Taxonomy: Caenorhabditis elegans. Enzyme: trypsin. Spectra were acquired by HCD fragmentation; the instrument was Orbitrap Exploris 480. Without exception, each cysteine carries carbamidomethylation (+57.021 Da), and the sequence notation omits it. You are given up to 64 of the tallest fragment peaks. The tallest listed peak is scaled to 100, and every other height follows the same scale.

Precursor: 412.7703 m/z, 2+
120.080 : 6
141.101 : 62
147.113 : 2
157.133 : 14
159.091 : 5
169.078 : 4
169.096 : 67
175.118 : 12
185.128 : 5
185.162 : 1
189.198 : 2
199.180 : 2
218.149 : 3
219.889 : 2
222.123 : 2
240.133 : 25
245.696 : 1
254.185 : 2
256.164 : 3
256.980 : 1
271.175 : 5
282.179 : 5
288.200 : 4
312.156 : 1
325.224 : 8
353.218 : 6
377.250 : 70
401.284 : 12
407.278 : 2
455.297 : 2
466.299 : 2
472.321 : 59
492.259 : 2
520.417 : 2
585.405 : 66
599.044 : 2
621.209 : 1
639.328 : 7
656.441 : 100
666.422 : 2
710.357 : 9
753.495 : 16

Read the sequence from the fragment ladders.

The precursor is at m/z 412.7703, its charge is 2+, and its neutral mass is 823.526 Da.

y ions, from the C-terminus, starting at water plus a proton (19.018):
y1 175.118: +156.100 = R
y2 288.200: +113.082 = L/I
y3 401.284: +113.084 = L/I
y4 472.321: +71.037 = A
y5 585.405: +113.084 = L/I
y6 656.441: +71.036 = A
y7 753.495: +97.054 = P
Remainder from the last y ion to MH+: 71.04 = A

b series read N-terminus first; origin at a proton (1.007):
b2 169.096: +168.089 = perhaps A + P (order unknown)
b3 240.133: +71.037 = A
b4 353.218: +113.085 = L/I

So the match is APAIALLR, and its mass works out to 823.528 Da. These steps cannot tell L from I.

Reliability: 99%
Marked peaks: 656.441 -> y6; 377.250 -> y7(2+); 169.096 -> b2; 585.405 -> y5; 141.101 -> a2; 472.321 -> y4; 240.133 -> b3; 753.495 -> y7; 157.133 -> internal AI-CO; 401.284 -> y3; 175.118 -> y1; 325.224 -> a4; 353.218 -> b4; 282.179 -> internal PAI; 185.128 -> internal AI; 271.175 -> y2-NH3; 288.200 -> y2; 256.164 -> internal AIA; 455.297 -> y4-NH3; 466.299 -> internal PAIAL; 222.123 -> b3-H2O